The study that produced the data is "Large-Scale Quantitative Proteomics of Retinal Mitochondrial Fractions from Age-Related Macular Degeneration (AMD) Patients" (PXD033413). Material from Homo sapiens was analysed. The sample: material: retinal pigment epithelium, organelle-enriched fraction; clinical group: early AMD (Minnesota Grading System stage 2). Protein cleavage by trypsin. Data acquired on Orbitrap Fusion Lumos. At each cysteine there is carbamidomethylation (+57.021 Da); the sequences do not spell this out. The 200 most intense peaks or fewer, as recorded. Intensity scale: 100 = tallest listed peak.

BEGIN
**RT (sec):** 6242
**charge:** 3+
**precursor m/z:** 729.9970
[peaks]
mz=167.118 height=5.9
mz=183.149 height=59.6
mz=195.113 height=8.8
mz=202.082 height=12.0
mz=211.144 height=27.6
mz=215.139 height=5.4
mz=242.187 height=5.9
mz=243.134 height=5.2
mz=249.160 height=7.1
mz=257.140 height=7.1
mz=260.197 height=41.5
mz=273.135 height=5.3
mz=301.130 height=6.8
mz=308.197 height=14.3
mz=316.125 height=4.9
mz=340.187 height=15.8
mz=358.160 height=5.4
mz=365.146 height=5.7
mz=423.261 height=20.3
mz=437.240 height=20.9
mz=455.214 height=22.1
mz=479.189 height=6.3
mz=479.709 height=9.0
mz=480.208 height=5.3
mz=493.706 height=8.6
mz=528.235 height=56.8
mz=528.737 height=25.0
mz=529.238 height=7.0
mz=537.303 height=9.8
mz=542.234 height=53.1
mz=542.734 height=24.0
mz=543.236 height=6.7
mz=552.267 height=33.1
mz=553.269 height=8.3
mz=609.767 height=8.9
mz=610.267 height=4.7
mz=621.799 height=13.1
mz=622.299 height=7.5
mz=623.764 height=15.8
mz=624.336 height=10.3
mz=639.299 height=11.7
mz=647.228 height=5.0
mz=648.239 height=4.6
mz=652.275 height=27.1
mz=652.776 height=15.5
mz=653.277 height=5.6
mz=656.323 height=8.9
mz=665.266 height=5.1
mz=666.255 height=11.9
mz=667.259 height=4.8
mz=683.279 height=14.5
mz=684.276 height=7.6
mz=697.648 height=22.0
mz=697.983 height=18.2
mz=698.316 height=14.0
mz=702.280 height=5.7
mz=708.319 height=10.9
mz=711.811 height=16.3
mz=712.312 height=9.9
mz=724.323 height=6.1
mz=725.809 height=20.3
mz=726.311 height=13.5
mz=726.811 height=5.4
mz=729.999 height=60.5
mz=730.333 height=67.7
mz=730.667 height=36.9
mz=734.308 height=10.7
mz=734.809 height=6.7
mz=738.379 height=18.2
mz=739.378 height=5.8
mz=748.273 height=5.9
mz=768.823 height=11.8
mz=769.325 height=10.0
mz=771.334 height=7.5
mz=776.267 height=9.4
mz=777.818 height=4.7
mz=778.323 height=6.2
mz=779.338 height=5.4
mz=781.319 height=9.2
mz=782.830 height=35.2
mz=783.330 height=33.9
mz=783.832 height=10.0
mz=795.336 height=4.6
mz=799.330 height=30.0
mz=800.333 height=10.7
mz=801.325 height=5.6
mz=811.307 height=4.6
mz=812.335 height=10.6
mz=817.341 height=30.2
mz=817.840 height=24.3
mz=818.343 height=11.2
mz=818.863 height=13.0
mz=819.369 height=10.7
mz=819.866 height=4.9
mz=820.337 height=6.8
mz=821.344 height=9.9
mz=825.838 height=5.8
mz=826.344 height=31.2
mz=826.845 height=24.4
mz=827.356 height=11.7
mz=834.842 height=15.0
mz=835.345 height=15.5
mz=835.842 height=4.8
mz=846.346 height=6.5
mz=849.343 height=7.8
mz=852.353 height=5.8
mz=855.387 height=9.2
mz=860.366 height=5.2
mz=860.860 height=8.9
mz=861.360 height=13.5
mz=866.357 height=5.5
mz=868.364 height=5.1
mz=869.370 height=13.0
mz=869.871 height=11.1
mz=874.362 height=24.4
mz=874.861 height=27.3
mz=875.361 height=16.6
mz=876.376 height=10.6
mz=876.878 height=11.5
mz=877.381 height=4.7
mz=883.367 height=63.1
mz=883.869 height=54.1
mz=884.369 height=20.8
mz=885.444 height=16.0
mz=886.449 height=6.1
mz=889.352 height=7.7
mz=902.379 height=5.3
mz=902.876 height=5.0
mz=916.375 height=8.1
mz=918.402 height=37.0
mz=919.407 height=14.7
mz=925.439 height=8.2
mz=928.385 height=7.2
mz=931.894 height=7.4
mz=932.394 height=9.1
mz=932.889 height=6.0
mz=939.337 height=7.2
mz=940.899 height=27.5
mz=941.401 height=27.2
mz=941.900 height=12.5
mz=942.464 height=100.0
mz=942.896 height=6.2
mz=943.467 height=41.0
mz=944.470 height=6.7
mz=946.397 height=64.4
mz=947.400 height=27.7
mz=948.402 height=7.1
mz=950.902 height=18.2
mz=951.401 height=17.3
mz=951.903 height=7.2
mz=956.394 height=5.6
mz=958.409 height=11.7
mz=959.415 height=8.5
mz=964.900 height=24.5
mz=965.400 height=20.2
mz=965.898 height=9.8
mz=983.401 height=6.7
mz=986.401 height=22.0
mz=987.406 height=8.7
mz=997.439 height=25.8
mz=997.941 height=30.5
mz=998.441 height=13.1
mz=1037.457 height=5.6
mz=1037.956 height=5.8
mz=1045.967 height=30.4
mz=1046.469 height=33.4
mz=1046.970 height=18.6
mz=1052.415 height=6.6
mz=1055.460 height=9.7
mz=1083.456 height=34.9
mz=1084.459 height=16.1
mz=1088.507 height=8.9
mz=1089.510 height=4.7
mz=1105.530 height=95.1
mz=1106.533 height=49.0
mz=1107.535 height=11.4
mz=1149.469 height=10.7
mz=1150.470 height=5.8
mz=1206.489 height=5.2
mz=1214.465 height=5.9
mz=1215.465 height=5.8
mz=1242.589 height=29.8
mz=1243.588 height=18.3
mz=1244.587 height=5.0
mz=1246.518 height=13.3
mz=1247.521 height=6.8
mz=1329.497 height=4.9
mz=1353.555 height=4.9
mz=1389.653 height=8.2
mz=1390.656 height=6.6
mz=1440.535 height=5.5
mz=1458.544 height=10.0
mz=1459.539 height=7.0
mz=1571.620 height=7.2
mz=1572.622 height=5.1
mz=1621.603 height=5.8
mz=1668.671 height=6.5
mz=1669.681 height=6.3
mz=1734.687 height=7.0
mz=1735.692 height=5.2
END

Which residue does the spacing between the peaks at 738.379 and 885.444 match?
The peaks are 147.065 apart, matching phenylalanine (F) with residue mass 147.068.

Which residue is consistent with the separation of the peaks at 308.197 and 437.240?
The gap is 129.043, which matches glutamate (E), residue mass 129.043.

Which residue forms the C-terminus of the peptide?
K (lysine).

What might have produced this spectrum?
1. PPLEDSCFHYGFNSNYLK (99%)

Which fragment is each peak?
y2 = 260.197, y3 = 423.261, y4 = 537.303, y5 = 624.336, y6 = 738.379, y7 = 885.444, y8 = 942.464, y9 = 1105.530, y10 = 1242.589, y10 2+ = 621.799, y11 = 1389.653, y13 2+ = 818.863, y14 2+ = 876.376, y15 2+ = 940.899, y16 2+ = 997.439, y17 2+ = 1045.967, y17 3+ = 697.648, b2 = 195.113, b3 = 308.197, b4 = 437.240, b5 = 552.267, b6 = 639.299, b7 = 799.330, b8 = 946.397, b9 = 1083.456, b9 2+ = 542.234, b10 = 1246.518, b10 2+ = 623.764, b11 2+ = 652.275, b12 2+ = 725.809, b13 2+ = 782.830, b14 2+ = 826.344, b15 2+ = 883.367, b16 2+ = 964.900, y2-H2O = 242.187, y8-NH3 = 925.439, y9-NH3 = 1088.507, y15-H2O 2+ = 931.894, y17-NH3 2+ = 1037.457, b7-H2O = 781.319, b8-H2O = 928.385, b14-H2O 2+ = 817.341, b15-H2O 2+ = 874.362, b16-NH3 2+ = 956.394, a2 = 167.118, a7 = 771.334, a8 = 918.402, a9 = 1055.460, precursor-NH3 3+ = 724.323, precursor 3+ = 729.999, internal PL-CO = 183.149, internal NS = 202.082, internal PL = 211.144, internal LE-CO = 215.139, internal LE = 243.134, internal HY-CO = 273.135, internal HY = 301.130, internal NSN = 316.125, internal PLE = 340.187, internal LED = 358.160, internal SNY = 365.146, internal PLED = 455.214, internal NSNY = 479.189, internal PLEDSC = 702.280, b9 2+ M+1 = 542.734, b9 2+ M+2 = 543.236, b5 M+1 = 553.269, y10 2+ M+1 = 622.299, b11 2+ M+1 = 652.776, b11 2+ M+2 = 653.277, y17 3+ M+1 = 697.983, y17 3+ M+2 = 698.316, b12 2+ M+1 = 726.311, b12 2+ M+2 = 726.811, precursor 3+ M+1 = 730.333, precursor 3+ M+2 = 730.667, y6 M+1 = 739.378, b13 2+ M+1 = 783.330, b13 2+ M+2 = 783.832, b7 M+1 = 800.333, b14-H2O 2+ M+1 = 817.840, b14-H2O 2+ M+2 = 818.343, y13 2+ M+1 = 819.369, y13 2+ M+2 = 819.866, b14 2+ M+1 = 826.845, b15-H2O 2+ M+1 = 874.861, b15-H2O 2+ M+2 = 875.361, y14 2+ M+1 = 876.878, y14 2+ M+2 = 877.381, b15 2+ M+1 = 883.869, b15 2+ M+2 = 884.369, y7 M+1 = 886.449, a8 M+1 = 919.407, y15-H2O 2+ M+1 = 932.394, y15-H2O 2+ M+2 = 932.889, y15 2+ M+1 = 941.401, y15 2+ M+2 = 941.900, y8 M+1 = 943.467, y8 M+2 = 944.470, b8 M+1 = 947.400, b8 M+2 = 948.402, b16 2+ M+1 = 965.400, b16 2+ M+2 = 965.898, y16 2+ M+1 = 997.941, y16 2+ M+2 = 998.441, y17-NH3 2+ M+1 = 1037.956, y17 2+ M+1 = 1046.469, y17 2+ M+2 = 1046.970, b9 M+1 = 1084.459, y9-NH3 M+1 = 1089.510, y9 M+1 = 1106.533, y9 M+2 = 1107.535, y10 M+1 = 1243.588, y10 M+2 = 1244.587, b10 M+1 = 1247.521, y11 M+1 = 1390.656